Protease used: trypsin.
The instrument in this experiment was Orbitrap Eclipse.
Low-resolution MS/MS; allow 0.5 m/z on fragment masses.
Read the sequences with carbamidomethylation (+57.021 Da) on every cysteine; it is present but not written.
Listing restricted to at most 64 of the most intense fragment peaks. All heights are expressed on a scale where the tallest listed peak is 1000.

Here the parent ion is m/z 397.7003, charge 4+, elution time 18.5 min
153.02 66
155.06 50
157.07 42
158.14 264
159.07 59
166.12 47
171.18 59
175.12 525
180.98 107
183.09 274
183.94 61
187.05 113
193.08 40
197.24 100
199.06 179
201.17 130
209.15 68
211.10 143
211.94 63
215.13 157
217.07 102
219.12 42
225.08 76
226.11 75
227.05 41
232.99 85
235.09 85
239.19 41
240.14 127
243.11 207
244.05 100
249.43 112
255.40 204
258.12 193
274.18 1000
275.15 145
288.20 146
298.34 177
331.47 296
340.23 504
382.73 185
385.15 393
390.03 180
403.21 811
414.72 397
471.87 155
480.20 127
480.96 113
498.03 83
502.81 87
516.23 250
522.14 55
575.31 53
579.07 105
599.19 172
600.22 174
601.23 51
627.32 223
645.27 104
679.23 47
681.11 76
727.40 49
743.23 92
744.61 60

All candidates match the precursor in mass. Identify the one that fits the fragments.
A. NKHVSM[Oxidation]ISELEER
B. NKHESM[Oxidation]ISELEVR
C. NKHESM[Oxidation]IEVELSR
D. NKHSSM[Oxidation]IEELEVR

B fits best. In terms of matched b and y ions, the counts are 7 for A, 11 for B, 7 for C and 7 for D.

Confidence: 99%
Annotation:
157.07	y1-H2O
175.12	y1
215.13	a2
225.08	b2-H2O
243.11	b2
255.40	b4++
274.18	y2
403.21	y3
516.23	y4
627.32	y5-H2O
645.27	y5
743.23	b6